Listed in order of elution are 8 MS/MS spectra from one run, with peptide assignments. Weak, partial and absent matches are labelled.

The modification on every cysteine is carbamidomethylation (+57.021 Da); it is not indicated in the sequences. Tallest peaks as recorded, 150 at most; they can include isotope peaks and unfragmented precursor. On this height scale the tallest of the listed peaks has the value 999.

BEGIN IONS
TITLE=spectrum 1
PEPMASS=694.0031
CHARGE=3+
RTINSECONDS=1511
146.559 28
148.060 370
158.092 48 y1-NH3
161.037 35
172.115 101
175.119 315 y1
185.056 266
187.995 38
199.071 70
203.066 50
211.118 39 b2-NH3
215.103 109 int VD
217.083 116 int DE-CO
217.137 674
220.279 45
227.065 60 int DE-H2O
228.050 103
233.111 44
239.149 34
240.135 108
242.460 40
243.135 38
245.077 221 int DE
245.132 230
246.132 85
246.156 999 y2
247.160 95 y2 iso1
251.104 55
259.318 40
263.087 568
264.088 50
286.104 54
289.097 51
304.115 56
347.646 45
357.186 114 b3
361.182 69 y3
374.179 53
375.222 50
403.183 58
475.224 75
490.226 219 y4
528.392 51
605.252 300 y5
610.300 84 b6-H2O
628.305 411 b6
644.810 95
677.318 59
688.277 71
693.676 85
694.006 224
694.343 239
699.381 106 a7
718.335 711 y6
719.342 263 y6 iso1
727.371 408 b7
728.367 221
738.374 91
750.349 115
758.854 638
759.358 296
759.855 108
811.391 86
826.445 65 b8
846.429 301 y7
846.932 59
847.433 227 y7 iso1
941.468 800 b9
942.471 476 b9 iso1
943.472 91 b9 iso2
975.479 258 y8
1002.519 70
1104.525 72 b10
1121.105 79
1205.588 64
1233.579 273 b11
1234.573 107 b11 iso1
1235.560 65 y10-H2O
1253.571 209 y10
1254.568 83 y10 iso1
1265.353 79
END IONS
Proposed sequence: RAEPSSVVDYEKIDEDAR picked at isotope +1
Confidence in the match: 99%
Mods: none | Formula: C87H139N25O34

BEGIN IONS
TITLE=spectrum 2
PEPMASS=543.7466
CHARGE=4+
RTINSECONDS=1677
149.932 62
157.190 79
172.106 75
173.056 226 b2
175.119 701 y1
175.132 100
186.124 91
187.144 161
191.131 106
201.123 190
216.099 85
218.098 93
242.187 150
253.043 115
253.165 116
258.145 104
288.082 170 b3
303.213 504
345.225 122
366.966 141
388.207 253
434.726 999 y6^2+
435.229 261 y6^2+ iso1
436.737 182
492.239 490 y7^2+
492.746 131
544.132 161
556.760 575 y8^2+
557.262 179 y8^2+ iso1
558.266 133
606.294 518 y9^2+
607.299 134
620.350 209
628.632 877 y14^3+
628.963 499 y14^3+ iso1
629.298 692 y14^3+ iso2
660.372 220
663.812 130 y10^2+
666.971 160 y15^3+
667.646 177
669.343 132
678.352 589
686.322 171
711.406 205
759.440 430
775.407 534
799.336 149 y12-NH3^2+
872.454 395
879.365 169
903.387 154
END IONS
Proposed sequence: DGDLRQCDVEDTCRYLR picked at isotope +1
Confidence in the match: 99%
Mods: only the fixed ones | Formula: C86H139N29O33S2

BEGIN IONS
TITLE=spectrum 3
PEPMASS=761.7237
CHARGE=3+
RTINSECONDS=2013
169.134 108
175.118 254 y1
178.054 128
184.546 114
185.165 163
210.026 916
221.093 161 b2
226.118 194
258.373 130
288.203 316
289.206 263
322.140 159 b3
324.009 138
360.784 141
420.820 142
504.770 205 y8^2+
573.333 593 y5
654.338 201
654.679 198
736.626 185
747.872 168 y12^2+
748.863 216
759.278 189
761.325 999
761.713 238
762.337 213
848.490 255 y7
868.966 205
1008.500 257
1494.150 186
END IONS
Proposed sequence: YGTPQKLVEEECFKADLVR picked at isotope +1
Confidence in the match: 90%
Mods: only the fixed ones | Formula: C101H160N26O32S

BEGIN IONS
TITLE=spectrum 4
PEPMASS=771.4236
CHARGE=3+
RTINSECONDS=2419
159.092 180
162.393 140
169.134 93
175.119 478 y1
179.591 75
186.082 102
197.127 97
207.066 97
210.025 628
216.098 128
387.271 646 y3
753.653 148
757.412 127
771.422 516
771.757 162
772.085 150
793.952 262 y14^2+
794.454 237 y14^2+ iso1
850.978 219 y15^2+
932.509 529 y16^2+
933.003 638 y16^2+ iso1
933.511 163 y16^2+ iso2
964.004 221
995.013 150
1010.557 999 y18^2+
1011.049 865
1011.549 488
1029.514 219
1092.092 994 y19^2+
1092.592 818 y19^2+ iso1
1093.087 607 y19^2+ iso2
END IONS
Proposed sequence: KYGVYNPNRVFGVTTLDIVR picked at isotope +1
Confidence in the match: 90%
Mods: none | Formula: C106H167N29O29

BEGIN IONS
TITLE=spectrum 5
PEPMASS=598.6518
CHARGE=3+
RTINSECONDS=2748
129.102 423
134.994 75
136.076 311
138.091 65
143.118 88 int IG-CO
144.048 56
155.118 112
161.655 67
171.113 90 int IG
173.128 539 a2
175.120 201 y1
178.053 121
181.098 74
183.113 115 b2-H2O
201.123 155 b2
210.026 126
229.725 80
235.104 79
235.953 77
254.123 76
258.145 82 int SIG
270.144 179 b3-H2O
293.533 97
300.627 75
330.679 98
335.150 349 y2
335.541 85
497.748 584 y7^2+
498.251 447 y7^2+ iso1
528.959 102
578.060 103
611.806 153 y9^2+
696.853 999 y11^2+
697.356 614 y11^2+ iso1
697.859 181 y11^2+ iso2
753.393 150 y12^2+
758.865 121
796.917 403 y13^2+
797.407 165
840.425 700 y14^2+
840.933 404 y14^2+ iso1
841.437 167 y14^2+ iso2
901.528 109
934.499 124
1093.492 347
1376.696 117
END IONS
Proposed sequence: LSSIGLLDNRLFECR picked at isotope +1
Confidence in the match: 99%
Mods: only the fixed ones | Formula: C77H129N23O24S

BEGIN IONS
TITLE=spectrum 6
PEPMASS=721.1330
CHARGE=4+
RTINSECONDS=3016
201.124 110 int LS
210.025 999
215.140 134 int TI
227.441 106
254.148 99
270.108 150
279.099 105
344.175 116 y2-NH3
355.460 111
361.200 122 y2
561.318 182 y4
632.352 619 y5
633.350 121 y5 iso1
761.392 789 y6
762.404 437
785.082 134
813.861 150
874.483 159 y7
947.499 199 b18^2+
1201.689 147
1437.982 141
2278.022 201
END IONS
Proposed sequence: SSTGSPAKLSTIQKQYTDLLEASLWR picked at isotope +1
Confidence in the match: 60%

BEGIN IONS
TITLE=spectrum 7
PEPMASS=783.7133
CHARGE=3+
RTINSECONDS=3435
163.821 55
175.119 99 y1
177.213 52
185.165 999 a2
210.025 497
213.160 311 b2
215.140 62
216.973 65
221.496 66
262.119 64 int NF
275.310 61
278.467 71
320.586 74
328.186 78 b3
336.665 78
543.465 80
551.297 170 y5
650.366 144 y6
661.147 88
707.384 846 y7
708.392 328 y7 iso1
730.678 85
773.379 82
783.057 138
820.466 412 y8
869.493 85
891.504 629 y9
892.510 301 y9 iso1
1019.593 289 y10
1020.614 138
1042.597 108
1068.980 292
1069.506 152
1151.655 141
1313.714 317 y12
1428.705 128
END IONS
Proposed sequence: LVDSDNFDEYMKALGVGFATR picked at isotope +1
Confidence in the match: 65%
Lower-ranked matches: LVDSENFDDYMKALGVGFATR picked at isotope +1 25%
The fragments do not clearly separate these candidates.

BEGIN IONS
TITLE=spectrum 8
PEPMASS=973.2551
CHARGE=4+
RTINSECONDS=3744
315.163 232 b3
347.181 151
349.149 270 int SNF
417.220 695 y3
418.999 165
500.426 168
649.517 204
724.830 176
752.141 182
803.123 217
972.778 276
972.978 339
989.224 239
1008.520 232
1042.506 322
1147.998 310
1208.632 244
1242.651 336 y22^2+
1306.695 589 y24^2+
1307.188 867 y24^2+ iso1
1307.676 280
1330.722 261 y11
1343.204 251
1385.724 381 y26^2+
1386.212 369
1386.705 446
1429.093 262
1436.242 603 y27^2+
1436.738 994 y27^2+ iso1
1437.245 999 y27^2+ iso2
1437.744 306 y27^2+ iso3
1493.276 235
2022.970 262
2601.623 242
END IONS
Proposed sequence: SLNLESNFITSAGAAALVDALRDNDTLTEIKIDNQR picked at isotope +1
Confidence in the match: 60%

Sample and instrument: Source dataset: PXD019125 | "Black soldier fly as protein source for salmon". The material is from Salmo salar. Sample conditions: material: skin mucus; time: 7 weeks of feeding. Digestion enzyme: trypsin. Mass spectrometer Q Exactive, fragmentation HCD.